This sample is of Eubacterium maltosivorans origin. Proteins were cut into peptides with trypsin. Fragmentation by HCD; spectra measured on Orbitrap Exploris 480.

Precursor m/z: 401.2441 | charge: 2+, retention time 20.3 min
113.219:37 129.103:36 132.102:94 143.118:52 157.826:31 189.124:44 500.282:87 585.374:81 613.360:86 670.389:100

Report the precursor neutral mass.
800.474 Da; that is (m/z − 1.00728) times 2.

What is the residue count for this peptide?
Peptide length = 7 residues.

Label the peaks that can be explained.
{"y1+": 132.102, "y2+": 189.124, "b4+": 500.282, "a5+": 585.374, "b5+": 613.360, "b6+": 670.389}

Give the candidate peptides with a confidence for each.
LRETLGL (near certain)